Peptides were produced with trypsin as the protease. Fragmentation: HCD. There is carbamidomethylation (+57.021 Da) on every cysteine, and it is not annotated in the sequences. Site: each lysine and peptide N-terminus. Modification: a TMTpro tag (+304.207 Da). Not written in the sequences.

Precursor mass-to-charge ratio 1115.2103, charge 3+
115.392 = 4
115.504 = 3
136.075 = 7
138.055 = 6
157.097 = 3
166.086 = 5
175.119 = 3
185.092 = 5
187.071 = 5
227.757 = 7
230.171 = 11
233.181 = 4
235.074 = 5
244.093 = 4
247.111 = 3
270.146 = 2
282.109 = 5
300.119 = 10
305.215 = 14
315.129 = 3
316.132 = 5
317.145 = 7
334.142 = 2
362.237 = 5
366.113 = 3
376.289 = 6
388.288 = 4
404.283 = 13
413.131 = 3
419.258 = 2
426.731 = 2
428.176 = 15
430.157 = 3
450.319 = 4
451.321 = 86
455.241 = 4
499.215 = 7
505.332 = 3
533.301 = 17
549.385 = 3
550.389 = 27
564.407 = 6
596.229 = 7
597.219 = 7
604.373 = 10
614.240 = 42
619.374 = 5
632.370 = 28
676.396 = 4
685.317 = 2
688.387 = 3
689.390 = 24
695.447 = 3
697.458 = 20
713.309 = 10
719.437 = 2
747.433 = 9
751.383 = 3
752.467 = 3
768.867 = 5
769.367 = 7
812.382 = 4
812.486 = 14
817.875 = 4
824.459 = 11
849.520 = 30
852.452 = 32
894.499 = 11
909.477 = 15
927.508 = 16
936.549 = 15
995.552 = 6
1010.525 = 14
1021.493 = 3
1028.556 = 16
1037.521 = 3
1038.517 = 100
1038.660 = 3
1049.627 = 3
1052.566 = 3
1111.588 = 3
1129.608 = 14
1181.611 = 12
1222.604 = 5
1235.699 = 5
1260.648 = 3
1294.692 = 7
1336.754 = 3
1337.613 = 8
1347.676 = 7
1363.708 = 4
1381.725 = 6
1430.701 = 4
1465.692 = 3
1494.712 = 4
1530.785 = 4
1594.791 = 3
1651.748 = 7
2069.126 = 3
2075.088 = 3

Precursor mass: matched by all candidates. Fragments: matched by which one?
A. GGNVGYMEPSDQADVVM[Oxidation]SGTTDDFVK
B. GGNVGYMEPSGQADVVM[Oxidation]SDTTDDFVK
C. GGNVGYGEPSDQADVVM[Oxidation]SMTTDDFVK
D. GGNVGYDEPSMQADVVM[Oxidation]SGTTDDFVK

Answer: C

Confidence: probable, 90%
Marked peaks: 136.075 imm. Y, 157.097 VG internal, 185.092 PS internal, 187.071 GE internal, 235.074 M[Oxidation]S internal, 244.093 DQ internal, 247.111 VM[Oxidation] internal, 282.109 PSD-H2O internal, 300.119 PSD internal, 305.215 cleaved tag, 315.129 DQA internal, 316.132 VM[Oxidation]S-H2O internal, 334.142 VM[Oxidation]S internal, 362.237 b1, 366.113 M[Oxidation]SM internal, 419.258 b2, 428.176 PSDQ internal, 430.157 DQAD internal, 451.321 y1, 499.215 PSDQA internal, 533.301 b3, 550.389 y2, 604.373 a4, 614.240 PSDQAD internal, 632.370 b4, 689.390 b5, 697.458 y3, 812.486 y4, 824.459 a6, 852.452 b6, 909.477 b7, 927.508 y5, 1010.525 a8, 1021.493 b8-NH3, 1028.556 y6, 1038.517 b8, 1111.588 y7-H2O, 1129.608 y7, 1222.604 b10, 1260.648 y8, 1347.676 y9, 1465.692 b12, 1494.712 y10, 1651.748 b14